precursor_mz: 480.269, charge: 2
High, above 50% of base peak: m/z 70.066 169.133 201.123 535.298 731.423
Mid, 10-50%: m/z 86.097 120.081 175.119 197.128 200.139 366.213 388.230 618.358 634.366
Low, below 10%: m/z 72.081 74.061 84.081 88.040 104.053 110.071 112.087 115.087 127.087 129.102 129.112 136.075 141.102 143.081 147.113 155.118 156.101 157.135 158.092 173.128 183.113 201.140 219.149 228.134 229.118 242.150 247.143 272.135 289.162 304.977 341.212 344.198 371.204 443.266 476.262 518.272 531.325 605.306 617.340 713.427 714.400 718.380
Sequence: DIPVFVNR, confident
Calculated monoisotopic mass: 958.5236 Da
Intensity explained: 84%
Bond coverage: 6 of 7
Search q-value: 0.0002
From protein: Transmembrane 9 superfamily member (DPMN_138127, A0A9D4JH00)
Location: 40-47
Taxon: Dreissena polymorpha
Labelled peaks: 175.119 y1, 289.162 y2, 388.230 y3, 535.298 y4, 634.366 y5, 731.423 y6, 366.213 y6(2+), 229.118 b2, 158.092 y1-NH3, 272.135 y2-NH3, 371.204 y3-NH3, 518.272 y4-NH3, 617.340 y5-NH3, 88.040 a1, 201.123 a2, 169.133 internal PV-CO, 197.128 internal PV, 219.149 internal VF-CO, 247.143 internal VF, 344.198 internal PVF, 443.266 internal PVFV, 70.066 imm(P), 72.081 imm(V), 86.097 imm(L/I), 112.087 imm(R-NH3), 120.081 imm(F), 129.112 imm(R)

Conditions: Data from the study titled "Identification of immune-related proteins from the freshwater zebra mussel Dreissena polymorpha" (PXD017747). Species sampled: Dreissena polymorpha. Digestion: trypsin. Data acquired on Q Exactive HF.